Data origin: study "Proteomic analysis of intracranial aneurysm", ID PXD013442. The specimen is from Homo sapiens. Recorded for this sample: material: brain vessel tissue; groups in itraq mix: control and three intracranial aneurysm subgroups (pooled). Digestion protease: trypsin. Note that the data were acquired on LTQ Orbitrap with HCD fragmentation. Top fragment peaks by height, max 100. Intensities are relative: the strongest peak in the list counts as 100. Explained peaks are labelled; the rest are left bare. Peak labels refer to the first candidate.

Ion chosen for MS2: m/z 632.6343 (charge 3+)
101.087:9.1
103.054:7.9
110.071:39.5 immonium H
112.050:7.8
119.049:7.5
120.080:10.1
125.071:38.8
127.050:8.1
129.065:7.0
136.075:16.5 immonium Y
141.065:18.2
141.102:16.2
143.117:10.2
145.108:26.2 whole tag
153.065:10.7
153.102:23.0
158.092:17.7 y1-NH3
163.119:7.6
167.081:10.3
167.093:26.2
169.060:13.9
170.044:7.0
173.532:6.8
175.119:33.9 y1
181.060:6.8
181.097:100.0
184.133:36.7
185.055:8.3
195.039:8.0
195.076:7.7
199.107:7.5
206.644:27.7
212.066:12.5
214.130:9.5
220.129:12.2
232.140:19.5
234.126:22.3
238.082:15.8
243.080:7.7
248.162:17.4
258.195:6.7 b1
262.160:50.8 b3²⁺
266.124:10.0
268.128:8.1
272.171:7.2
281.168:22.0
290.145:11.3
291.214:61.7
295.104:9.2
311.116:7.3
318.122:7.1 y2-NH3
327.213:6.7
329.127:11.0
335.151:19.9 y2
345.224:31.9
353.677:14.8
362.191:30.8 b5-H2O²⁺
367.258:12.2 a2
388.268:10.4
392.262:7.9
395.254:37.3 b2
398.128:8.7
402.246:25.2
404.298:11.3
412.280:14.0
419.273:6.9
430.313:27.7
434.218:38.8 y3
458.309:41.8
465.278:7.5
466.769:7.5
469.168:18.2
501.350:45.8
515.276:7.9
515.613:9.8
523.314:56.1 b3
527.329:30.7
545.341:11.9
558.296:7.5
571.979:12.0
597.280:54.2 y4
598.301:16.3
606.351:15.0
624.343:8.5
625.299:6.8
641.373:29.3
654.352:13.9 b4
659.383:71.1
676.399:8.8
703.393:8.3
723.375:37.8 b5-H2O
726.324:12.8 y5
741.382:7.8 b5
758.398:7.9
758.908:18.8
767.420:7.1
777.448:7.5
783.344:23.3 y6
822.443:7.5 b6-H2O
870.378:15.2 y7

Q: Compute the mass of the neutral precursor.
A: 1894.881 Da; that is (m/z − 1.00728) times 3.

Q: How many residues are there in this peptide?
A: It has 15 residues.

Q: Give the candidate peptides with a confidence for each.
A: [+144.1021]-LHQMSVADSGEYVC[+57.0215]R (prob. 0.99)

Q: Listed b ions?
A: b1, b2, b3, b4 and b5.

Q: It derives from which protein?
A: Basement membrane-specific heparan sulfate proteoglycan core protein (HSPG2, P98160), residues 2683 to 2697.

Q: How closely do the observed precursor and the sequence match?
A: Theoretical m/z 632.6335; mass error +1.2 ppm.

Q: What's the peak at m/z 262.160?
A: m/z: 262.160 | Ion: b3²⁺ | Description: the first 3 residues (LHQ), charge 2+